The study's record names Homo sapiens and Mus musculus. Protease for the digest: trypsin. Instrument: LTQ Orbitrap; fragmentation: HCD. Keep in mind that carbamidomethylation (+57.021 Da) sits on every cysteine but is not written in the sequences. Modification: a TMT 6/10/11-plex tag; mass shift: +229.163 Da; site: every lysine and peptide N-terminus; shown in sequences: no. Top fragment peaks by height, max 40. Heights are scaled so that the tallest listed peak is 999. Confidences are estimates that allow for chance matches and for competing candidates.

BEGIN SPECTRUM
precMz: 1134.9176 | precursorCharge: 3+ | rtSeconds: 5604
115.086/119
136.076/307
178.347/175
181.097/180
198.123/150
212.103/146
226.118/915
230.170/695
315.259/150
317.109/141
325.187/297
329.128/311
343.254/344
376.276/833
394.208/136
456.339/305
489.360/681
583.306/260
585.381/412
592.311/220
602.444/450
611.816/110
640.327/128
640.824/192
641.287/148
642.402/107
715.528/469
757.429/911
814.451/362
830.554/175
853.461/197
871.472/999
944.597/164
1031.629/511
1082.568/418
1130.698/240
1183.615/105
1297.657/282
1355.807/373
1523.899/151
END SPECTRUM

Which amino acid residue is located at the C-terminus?
Lysine (K)

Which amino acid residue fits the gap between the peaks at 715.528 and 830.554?
The two peaks differ by 115.026; this matches aspartate (D), residue mass 115.027.

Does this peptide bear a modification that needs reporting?
No, none.

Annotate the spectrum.
y1 +K = 376.276; y2 +L = 489.360; y3 +L = 602.444; y4 +L = 715.528; y5 +D = 830.554; y6 +N = 944.597; y7 +S = 1031.629; y8 +V = 1130.698; y10 +PQ = 1355.807; y12 +PA = 1523.899; b1 +L = 343.254; b2 +L = 456.339; b3 +E = 585.381; b4 +G = 642.402; b5 +D = 757.429; b6 +G = 814.451; b7 +G = 871.472; b9 +PN = 1082.568; b10 +T = 1183.615; b12 +GG = 1297.657; b7-H2O = 853.461; a1 = 315.259; int(PQ-CO) = 198.123; int(PN) = 212.103; int(PQ) = 226.118; int(SND) = 317.109; int(PQV) = 325.187; int(CPA) = 329.128; int(PAPQ) = 394.208; int(PQVSND) = 641.287; imm. Y = 136.076; cleaved tag = 230.170

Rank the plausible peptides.
LLEGDGGPNTGGMGAYCPAPQVSNDLLLK
Match confidence: 99%
Other contenders: -

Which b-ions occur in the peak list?
b1, b2, b3, b4, b5, b6, b7, b9, b10 and b12.

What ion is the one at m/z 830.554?
The peak at m/z 830.554 is assigned to y5, which represents the last 5 residues (DLLLK), charge 1+.